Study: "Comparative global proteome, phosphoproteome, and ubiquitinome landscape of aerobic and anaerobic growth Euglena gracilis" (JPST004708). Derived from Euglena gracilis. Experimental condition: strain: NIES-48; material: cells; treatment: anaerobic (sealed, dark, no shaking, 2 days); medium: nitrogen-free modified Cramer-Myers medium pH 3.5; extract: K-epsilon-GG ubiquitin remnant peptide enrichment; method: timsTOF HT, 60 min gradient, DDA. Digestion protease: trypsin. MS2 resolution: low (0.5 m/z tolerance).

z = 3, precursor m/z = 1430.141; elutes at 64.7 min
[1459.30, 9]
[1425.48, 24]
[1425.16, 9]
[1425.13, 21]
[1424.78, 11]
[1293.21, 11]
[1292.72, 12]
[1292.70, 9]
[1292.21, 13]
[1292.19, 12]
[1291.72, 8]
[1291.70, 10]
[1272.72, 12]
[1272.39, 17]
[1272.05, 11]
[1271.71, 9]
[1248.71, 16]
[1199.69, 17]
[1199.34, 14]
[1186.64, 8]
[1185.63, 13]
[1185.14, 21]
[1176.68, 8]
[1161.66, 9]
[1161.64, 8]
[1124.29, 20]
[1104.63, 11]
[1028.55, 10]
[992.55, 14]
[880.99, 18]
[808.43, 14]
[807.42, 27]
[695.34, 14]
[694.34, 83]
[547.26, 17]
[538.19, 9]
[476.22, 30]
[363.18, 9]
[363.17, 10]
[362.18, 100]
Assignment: (-17.03)-QPEAEGKIRGTLLLSLAFM(+15.99)EALTIYGLVVALAIIFANPFV [good]
Neutral mass: 4287.401 Da
Order not fixed by the main ion series: Q1-E5, G6-R9, G10-A17, F18-M19, E20-I24, Y25-A30, L31-I33, P38-V40
Fragment matches: {"y3": 362.18, "y3 13C": 363.17, "y4": 476.22, "b5": 538.19, "y5": 547.26, "y6": 694.34, "y7": 807.42, "b17^2": 880.99, "b9": 992.55, "b19^2": 1028.55, "y10": 1104.63, "b33^3": 1161.66, "b34^3": 1199.34, "b36^3": 1272.05, "b24^2": 1292.19}